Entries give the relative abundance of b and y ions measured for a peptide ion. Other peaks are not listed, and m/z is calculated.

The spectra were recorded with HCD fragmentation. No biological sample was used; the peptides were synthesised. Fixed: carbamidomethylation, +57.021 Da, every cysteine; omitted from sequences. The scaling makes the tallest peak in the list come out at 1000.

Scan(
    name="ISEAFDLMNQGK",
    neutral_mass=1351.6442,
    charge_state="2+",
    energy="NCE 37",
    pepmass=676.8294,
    msms={147.113: (368, "y1"), 201.123: (821, "b2"), 204.134: (368, "y2"), 330.166: (116, "b3"), 332.193: (379, "y3"), 401.203: (95, "b4"), 446.236: (1000, "y4"), 577.276: (790, "y5"), 663.298: (84, "b6"), 690.360: (505, "y6"), 805.387: (631, "y7"), 952.456: (505, "y8"), 1023.493: (316, "y9"), 1239.567: (126, "y11")}
)

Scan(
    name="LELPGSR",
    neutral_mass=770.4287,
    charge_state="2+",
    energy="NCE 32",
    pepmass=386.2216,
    msms={175.119: (80, "y1"), 208.616: (190, "y4^2"), 243.134: (610, "b2"), 262.151: (10, "y2"), 265.158: (20, "y5^2"), 319.172: (80, "y3"), 416.225: (1000, "y4"), 529.309: (440, "y5"), 658.352: (140, "y6")}
)

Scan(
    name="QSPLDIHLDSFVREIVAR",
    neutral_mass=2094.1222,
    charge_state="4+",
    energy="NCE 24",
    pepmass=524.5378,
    msms={216.098: (105, "b2"), 481.269: (93, "y12^3"), 518.963: (849, "y13^3"), 538.814: (58, "y9^2"), 541.262: (47, "b5"), 557.306: (500, "y14^3"), 595.000: (163, "y15^3"), 596.328: (140, "y10^2"), 627.351: (1000, "y16^3"), 652.870: (163, "y11^2"), 656.362: (116, "y17^3"), 721.399: (70, "y12^2"), 777.941: (12, "y13^2"), 835.455: (23, "y14^2")}
)